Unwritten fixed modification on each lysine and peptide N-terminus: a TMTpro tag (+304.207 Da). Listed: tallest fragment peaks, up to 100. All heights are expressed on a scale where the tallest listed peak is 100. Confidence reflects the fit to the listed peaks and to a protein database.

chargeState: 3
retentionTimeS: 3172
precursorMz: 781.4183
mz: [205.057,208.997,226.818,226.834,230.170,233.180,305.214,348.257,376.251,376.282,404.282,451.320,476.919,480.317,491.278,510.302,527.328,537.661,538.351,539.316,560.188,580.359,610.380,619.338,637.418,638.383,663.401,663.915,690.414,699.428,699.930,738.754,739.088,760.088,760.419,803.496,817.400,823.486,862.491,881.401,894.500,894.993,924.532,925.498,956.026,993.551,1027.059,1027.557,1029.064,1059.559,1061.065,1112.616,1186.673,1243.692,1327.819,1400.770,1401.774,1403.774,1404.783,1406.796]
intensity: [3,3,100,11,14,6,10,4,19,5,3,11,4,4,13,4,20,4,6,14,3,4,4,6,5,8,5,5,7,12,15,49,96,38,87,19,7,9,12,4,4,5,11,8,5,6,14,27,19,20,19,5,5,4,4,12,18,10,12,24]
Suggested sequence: ADGAM(ox)DAGNM(ox)LKPALAR
Confidence: 0.90
Modifications: oxidation on M5 and oxidation on M10
Calculated mass: 2341.2379 Da
Explained intensity: 25%
Order taken from the database: G3-A4, M5-D6, A7-N9, M10-L11, P13-R17
What each peak is: 527.328 (y5), 480.317 (y6(2+)), 610.380 (y8(2+)), 376.251 (b1), 491.278 (b2), 619.338 (b4), 881.401 (b6), 510.302 (y5-NH3), 817.400 (b6-CH4SO), 348.257 (a1), 760.088 (precursor-CH4SO(3+)), 305.214 (intact tag), 760.419 (precursor-CH4SO(3+)+i)

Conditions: Proteins were cut into peptides with trypsin. Acquired on Orbitrap Fusion Lumos.